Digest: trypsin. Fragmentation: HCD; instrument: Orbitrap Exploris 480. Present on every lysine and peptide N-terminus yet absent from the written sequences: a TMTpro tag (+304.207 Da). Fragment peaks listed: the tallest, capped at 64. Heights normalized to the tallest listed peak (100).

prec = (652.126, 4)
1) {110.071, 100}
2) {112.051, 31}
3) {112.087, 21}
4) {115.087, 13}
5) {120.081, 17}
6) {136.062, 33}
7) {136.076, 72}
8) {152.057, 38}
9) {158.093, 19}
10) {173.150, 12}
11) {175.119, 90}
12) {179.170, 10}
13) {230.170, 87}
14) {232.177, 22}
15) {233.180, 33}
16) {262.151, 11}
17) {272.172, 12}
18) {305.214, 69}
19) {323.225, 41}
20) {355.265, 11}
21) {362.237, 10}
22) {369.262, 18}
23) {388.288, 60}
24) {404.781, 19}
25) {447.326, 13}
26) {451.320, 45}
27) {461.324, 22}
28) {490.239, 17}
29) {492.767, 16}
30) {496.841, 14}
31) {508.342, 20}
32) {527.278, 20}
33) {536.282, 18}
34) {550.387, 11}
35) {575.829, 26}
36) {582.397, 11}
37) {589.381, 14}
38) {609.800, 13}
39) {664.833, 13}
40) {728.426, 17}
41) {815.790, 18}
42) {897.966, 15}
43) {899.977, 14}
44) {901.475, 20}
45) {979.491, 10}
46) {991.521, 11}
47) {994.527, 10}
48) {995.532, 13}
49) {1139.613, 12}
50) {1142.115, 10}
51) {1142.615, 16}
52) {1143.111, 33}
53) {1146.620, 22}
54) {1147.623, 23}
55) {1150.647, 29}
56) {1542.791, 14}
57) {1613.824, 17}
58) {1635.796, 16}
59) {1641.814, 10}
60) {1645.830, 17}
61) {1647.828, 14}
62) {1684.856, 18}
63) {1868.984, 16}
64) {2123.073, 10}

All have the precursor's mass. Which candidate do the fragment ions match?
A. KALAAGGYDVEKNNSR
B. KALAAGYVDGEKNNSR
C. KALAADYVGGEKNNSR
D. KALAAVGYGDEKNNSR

The answer is A. How many b and y ions does each candidate match? 15 for A, 11 for B, 11 for C and 11 for D.

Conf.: 0.99
Identified fragments: 112.087 immonium R-NH3, 136.076 immonium Y, 158.093 y1-NH3, 175.119 y1, 262.151 y2, 305.214 cleaved tag, 369.262 b1++, 404.781 b2++, 461.324 b3++, 490.239 y4, 496.841 b4++, 575.829 y7++, 589.381 b7++, 728.426 b9++, 1150.647 y7, 1542.791 y11, 1613.824 y12, 1684.856 y13, 1868.984 y15